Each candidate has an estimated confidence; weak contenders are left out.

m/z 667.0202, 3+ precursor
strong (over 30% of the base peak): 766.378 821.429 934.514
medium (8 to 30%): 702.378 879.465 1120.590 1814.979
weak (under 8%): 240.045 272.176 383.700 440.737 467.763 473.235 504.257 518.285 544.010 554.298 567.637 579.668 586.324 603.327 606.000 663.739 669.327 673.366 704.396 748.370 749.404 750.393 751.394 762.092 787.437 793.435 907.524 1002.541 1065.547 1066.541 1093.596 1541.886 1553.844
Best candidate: ARDLFFALWIPDLFM[Oxidation]K 99%
Mods: oxidation on M15; Elemental formula: C98H143N21O22S; Precursor mass error: -2.5 ppm; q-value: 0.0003; Protein match: Ribonucleoside-diphosphate reductase large subunit (Rrm1, P07742); Organism: Mus musculus; Measured neutral mass: 1998.039 Da; Order not shown by the fragments: A1-F5, L13-K16
Annotation: 554.298 y4, 669.327 y5 +D, 766.378 y6 +P, 383.700 y6 2+, 879.465 y7 +I, 1065.547 y8 +W, 603.327 b5, 750.393 b6 +F, 821.429 b7 +A, 934.514 b8 +L, 467.763 b8 2+, 1120.590 b9 +W, 702.378 y6-CH4SO, 748.370 y6-H2O, 793.435 a7, 473.235 int. PDLF

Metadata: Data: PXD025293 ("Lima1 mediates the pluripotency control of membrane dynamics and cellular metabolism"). Sample origin: Mus musculus. Recorded for this sample: treatment: proximity-dependent biotinylation of Lima1 interactors; extract: anti-biotin antibody enrichment of biotinylated peptides. The protease here was trypsin. Measurements were performed with timsTOF Pro as the instrument. The software merged each recognised isotope cluster into one peak at charge 1.